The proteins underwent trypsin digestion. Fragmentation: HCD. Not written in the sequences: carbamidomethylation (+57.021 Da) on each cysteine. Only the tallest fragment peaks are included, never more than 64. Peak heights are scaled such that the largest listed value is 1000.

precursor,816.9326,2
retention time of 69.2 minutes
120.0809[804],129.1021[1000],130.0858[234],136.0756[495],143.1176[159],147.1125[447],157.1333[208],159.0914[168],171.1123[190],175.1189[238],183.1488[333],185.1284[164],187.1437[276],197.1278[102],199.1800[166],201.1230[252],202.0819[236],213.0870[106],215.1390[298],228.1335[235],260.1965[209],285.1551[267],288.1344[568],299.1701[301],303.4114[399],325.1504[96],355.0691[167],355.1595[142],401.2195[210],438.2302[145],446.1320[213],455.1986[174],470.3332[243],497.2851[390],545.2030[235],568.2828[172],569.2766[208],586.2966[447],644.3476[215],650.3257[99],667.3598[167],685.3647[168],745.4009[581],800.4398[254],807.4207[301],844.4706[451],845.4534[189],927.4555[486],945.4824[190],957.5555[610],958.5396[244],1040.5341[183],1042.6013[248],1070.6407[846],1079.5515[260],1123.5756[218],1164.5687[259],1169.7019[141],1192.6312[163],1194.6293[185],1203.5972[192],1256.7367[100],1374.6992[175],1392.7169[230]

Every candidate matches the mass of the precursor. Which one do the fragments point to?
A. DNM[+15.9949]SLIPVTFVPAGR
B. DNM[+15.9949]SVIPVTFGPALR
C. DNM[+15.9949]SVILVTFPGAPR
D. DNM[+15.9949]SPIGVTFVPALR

The peptide is DNM[+15.9949]SVILVTFPGAPR (C). Matches (b and y ions) = 3 for A, 5 for B, 9 for C and 3 for D.

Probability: 90%
Peak annotations:
mz,ion
175.1189,y1
497.2851,y5
644.3476,y6
745.4009,y7
844.4706,y8
957.5555,y9
1070.6407,y10
1169.7019,y11
1256.7367,y12
446.1320,b4-H2O
545.2030,b5-H2O
202.0819,a2
120.0809,imm. F